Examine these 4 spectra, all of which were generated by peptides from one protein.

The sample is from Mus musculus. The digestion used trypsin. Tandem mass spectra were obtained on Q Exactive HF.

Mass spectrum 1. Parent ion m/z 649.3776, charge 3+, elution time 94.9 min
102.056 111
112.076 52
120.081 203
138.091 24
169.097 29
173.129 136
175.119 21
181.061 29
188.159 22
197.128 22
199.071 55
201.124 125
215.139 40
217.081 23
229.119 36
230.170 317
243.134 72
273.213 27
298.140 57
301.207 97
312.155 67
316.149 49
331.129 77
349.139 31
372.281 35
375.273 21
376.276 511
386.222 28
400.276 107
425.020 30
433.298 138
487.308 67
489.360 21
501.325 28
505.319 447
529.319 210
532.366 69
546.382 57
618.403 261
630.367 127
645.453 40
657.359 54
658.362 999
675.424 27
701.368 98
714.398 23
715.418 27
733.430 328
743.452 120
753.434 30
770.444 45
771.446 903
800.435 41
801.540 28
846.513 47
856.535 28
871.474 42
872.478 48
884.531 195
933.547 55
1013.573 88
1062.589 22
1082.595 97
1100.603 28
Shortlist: {"(tmt)-AVEELLESLDLEK(tmt)": "99%"}
Fragment ions: y_1 376.28, y_2 505.32, y_3 618.40, y_4 733.43, y_5 846.51, y_6 933.55, y_7 1062.59, b_1 301.21, b_2 400.28, b_3 529.32, b_4 658.36, b_5 771.45, b_6 884.53, b_7 1013.57, b_8 1100.60, y_2-18 487.31, y_4-18 715.42, b_5-18 753.43, b_8-18 1082.60, a_1 273.21, a_2 372.28, a_3 501.33, a_4 630.37, a_5 743.45, a_6 856.54, int. SL-28 173.13, int. ES-18 199.07, int. SL 201.12, int. EL-28 215.14, int. ES 217.08, int. VE 229.12, int. EL 243.13, int. SLD-18 298.14, int. SLD 316.15, immonium E 102.06, cleaved tag 230.17

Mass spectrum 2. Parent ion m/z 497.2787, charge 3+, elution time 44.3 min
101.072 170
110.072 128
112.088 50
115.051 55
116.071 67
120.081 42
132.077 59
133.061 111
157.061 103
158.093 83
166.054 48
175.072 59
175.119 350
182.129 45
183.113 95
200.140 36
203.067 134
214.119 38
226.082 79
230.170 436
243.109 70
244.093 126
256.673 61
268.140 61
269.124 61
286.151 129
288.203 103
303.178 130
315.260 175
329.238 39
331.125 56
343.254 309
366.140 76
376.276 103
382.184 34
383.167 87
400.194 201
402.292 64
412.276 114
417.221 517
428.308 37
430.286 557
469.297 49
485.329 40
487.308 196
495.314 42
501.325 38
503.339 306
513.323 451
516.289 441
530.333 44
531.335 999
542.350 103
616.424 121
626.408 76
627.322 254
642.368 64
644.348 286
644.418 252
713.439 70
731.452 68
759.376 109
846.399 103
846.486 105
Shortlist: {"(tmt)-LSTLSDQVNQR": "99%"}
Fragment ions: y_1 175.12, y_2 303.18, y_3 417.22, y_4 516.29, y_5 644.35, y_6 759.38, y_7 846.40, b_1 343.25, b_2 430.29, b_3 531.34, b_4 644.42, b_5 731.45, y_1-17 158.09, y_2-17 286.15, y_3-17 400.19, y_5-17 627.32, b_2-18 412.28, b_3-18 513.32, b_4-18 626.41, b_5-18 713.44, a_1 315.26, a_2 402.29, a_3 503.34, a_4 616.42, int. SD-28 175.07, int. SD 203.07, int. VN 214.12, int. NQ 243.11, int. DQ 244.09, int. SDQ 331.13, immonium Q 101.07, immonium R-17 112.09, cleaved tag 230.17

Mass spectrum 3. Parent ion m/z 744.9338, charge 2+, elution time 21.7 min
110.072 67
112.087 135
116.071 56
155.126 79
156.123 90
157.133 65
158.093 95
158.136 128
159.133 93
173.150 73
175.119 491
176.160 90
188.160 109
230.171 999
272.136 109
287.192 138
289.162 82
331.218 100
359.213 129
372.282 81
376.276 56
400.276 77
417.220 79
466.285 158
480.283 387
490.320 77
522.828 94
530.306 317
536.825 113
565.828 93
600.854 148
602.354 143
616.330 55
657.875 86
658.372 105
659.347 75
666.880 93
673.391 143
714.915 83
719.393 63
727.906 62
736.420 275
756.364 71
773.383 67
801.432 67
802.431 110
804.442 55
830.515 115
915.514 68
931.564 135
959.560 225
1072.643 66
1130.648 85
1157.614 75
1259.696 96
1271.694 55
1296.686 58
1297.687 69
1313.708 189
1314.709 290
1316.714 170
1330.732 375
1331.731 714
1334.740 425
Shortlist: {"(tmt)-EK(tmt)NEIQNR": "99%"}
Fragment ions: y_1 175.12, y_2 289.16, y_3 417.22, y_4 530.31, y_5 659.35, y_6 773.38, y_7 1130.65, y_7(2+) 565.83, b_1 359.21, b_3 830.52, b_4 959.56, b_4(2+) 480.28, b_5 1072.64, b_5(2+) 536.83, b_6(2+) 600.85, b_7(2+) 657.88, y_1-17 158.09, y_2-17 272.14, y_6-17 756.36, a_1 331.22, a_4 931.56, precursor-17(2+) 736.42, immonium R-17 112.09, cleaved tag 230.17, b_7(2+) iso1 658.37

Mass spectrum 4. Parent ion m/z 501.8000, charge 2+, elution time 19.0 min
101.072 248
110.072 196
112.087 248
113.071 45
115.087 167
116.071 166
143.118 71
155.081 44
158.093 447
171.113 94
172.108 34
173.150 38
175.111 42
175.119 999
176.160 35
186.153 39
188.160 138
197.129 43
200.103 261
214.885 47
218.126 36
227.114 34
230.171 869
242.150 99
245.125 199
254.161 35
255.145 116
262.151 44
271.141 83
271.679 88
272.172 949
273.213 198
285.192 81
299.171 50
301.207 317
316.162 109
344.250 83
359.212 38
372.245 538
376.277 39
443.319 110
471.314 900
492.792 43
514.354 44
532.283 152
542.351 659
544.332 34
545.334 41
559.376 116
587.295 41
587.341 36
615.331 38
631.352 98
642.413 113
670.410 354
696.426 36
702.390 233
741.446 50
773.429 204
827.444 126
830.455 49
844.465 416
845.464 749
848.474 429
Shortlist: {"(tmt)-AAVAQASR": "99%"}
Fragment ions: y_1 175.12, y_2 262.15, y_5 532.28, y_6 631.35, y_7 702.39, b_1 301.21, b_2 372.25, b_3 471.31, b_4 542.35, b_5 670.41, b_6 741.45, y_1-17 158.09, y_2-17 245.13, y_3-17 316.16, a_1 273.21, a_2 344.25, a_3 443.32, a_4 514.35, a_5 642.41, precursor-18(2+) 492.79, int. AV-28 143.12, int. AV 171.11, int. AQ-28 172.11, int. AQ 200.10, int. AVA 242.15, int. AQA 271.14, int. VAQ 299.17, immonium Q 101.07, immonium R-17 112.09, cleaved tag 230.17

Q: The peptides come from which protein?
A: Unconventional myosin-XVIIIa (Myo18a, Q9JMH9).